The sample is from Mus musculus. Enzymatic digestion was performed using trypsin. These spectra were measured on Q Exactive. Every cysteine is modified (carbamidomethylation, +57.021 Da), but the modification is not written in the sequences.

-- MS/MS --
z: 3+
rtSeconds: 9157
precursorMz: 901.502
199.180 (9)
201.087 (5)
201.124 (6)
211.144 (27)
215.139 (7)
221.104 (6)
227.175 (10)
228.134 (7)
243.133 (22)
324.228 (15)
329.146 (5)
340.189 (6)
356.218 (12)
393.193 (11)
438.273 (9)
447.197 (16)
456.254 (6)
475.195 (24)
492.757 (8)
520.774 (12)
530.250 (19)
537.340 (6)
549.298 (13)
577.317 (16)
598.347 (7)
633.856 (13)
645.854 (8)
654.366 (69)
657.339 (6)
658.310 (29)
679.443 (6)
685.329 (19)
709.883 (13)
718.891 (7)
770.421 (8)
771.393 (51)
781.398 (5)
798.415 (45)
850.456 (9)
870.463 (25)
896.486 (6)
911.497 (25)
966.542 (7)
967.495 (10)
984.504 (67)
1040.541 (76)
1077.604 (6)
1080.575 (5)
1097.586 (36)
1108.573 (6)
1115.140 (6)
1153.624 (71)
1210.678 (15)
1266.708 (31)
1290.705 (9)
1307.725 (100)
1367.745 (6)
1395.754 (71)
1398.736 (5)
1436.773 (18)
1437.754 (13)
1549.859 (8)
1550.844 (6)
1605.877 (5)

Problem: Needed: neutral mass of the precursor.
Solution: Using (m/z − 1.00728) × 3, the mass is 2701.484 Da.

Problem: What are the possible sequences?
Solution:
#1 [-17.0265]-QPEHPLILELLEPLLNVIQHSMR	90%

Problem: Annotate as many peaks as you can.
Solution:
| m/z | ion |
|---|---|
| 199.180 | internal-LI-CO |
| 211.144 | internal-PL |
| 215.139 | internal-LE-CO |
| 227.175 | internal-LI |
| 228.134 | internal-LN |
| 243.133 | internal-LE |
| 324.228 | internal-PLI |
| 340.189 | internal-LEP |
| 356.218 | internal-ILE |
| 393.193 | y3 |
| 438.273 | internal-PLLN |
| 447.197 | a4 |
| 456.254 | b8 2+ |
| 475.195 | b4 |
| 492.757 | y8 2+ |
| 520.774 | b9 2+ |
| 530.250 | y4 |
| 537.340 | internal-PLLNV |
| 549.298 | y9 2+ |
| 577.317 | b10 2+ |
| 633.856 | b11 2+ |
| 645.854 | y11-NH3 2+ |
| 654.366 | y11 2+ |
| 657.339 | a6 |
| 658.310 | y5 |
| 679.443 | internal-PLILEL |
| 685.329 | b6 |
| 709.883 | y12-H2O 2+ |
| 718.891 | y12 2+ |
| 770.421 | a7 |
| 771.393 | y6 |
| 798.415 | b7 |
| 870.463 | y7 |
| 896.486 | y15 2+ |
| 911.497 | b8 |
| 966.542 | b17 2+ |
| 984.504 | y8 |
| 1040.541 | b9 |
| 1097.586 | y9 |
| 1153.624 | b10 |
| 1210.678 | y10 |
| 1266.708 | b11 |
| 1290.705 | y11-NH3 |
| 1307.725 | y11 |
| 1395.754 | b12 |
| 1436.773 | y12 |
| 1549.859 | y13 |
| 1605.877 | b14 |